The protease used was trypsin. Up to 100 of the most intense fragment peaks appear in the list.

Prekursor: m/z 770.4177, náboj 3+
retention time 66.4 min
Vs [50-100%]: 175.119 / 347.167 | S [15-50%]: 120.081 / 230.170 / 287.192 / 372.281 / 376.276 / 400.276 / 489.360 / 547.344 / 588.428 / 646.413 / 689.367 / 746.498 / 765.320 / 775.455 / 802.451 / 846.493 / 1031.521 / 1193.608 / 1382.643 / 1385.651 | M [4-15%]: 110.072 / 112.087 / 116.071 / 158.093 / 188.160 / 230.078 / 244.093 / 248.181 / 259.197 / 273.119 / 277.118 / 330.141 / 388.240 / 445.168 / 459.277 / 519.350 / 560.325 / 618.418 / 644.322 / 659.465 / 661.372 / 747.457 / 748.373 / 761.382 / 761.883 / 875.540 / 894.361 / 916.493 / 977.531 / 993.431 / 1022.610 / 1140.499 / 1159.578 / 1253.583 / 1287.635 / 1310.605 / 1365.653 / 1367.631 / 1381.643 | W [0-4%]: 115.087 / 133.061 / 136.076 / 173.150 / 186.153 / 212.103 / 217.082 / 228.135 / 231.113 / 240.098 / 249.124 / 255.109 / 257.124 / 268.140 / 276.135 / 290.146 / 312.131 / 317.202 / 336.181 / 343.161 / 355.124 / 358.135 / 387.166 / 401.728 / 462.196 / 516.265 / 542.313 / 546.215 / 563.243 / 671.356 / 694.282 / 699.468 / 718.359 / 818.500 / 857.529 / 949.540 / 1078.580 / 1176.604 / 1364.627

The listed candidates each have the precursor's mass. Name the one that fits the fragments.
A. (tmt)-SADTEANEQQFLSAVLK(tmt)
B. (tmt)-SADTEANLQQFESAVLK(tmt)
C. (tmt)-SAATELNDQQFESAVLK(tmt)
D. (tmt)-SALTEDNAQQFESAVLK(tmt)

The answer is C.

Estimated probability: 99%
Peak assignments: 120.081 (imm. F), 230.170 (intact tag), 317.202 (b1), 343.161 (int. LND), 358.135 (int. NDQ), 376.276 (y1), 388.240 (b2), 459.277 (b3), 489.360 (y2), 542.313 (b4-H2O), 560.325 (b4), 588.428 (y3), 659.465 (y4), 661.372 (a5), 671.356 (b5-H2O), 689.367 (b5), 746.498 (y5), 802.451 (b6), 857.529 (y6-H2O), 875.540 (y6), 916.493 (b7), 1022.610 (y7), 1031.521 (b8), 1159.578 (b9), 1287.635 (b10)
Likely interfering peptide: (tmt)-GLFVEAMTDGDR [z=2] - 175.119 (y1), 290.146 (y2), 347.167 (y3), 400.276 (b2), 462.196 (y4), 547.344 (b3), 563.243 (y5), 646.413 (b4), 694.282 (y6), 765.320 (y7), 775.455 (b5), 846.493 (b6), 894.361 (y8), 977.531 (b7), 993.431 (y9), 1078.580 (b8), 1140.499 (y10), 1193.608 (b9), 1253.583 (y11), 1365.653 (b11)